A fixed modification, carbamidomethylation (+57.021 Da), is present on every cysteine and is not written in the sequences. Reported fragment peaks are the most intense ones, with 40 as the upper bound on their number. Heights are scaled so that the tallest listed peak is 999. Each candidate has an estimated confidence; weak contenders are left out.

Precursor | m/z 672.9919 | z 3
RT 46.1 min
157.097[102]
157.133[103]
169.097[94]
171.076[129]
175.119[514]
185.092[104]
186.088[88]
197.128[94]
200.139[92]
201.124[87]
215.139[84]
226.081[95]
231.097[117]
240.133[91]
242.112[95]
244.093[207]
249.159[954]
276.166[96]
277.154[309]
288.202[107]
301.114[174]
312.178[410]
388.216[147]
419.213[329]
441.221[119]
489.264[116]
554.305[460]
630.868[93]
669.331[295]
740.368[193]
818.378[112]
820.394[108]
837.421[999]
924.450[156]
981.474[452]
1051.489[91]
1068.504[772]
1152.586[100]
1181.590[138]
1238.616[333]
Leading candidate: LYTSANEGLSGSPADLEHR
How sure: 99%
Also possible: none in contention
Molecular formula: C85H133N25O32; Share of listed intensity explained: 84%; Bonds covered: 14 of 18; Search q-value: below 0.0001; Neutral mass: 2015.954 Da
Peaks accounted for: y1 +R 175.119; y2 +H 312.178; y3 +E 441.221; y4 +L 554.305; y5 +D 669.331; y6 +A 740.368; y7 +P 837.421; y7++ 419.213; y8 +S 924.450; y9 +G 981.474; y10 +S 1068.504; y11 +L 1181.590; y12 +G 1238.616; y16++ 820.394; b2 +LY 277.154; y10-NH3 1051.489; a2 249.159; int. SP-CO 157.097; int. PA 169.097; int. SP 185.092; int. AN 186.088; int. LS 201.124; int. NE-H2O 226.081; int. GSP 242.112; int. NE 244.093; int. NEG 301.114

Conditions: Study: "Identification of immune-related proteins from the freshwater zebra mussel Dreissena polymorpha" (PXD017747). The sample was prepared from Dreissena polymorpha. Digest: trypsin. Instrument used: Q Exactive HF.